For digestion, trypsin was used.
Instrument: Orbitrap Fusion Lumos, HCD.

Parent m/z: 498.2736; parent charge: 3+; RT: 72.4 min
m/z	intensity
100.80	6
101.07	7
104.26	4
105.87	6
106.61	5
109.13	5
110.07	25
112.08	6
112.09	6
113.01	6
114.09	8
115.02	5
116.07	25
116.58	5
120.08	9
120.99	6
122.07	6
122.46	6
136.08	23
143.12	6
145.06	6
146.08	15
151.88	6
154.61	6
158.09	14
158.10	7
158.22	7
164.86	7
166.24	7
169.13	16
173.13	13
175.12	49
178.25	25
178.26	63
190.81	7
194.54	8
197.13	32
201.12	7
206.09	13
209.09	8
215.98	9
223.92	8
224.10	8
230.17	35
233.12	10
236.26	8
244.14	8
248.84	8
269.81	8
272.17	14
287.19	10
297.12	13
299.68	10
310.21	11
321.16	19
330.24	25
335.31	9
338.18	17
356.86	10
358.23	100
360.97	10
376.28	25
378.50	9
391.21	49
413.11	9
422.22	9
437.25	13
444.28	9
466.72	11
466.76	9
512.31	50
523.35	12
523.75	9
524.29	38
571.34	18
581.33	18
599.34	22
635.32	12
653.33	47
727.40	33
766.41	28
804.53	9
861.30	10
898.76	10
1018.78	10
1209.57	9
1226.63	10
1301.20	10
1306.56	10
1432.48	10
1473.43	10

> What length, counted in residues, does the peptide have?
It contains 12 residues.

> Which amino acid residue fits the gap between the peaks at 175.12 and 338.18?
Subtraction gives 163.06, which matches the residue mass of tyrosine (Y) (163.06).

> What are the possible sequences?
1. [TMT6plex]-GAPGSQLESVYR, probability 99%

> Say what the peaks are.
175.12 y(1) +R, 338.18 y(2) +Y, 437.25 y(3) +V, 524.29 y(4) +S, 653.33 y(5) +E, 766.41 y(6) +L, 287.19 b(1) +[TMT6plex]-G, 358.23 b(2) +A, 512.31 b(4) +PG, 599.34 b(5) +S, 727.40 b(6) +Q, 158.09 y(1)-NH3, 321.16 y(2)-NH3, 635.32 y(5)-H2O, 581.33 b(5)-H2O, 330.24 a(2), 571.34 a(5), 101.07 imm(Q), 112.09 imm(R-NH3), 136.08 imm(Y), 230.17 intact tag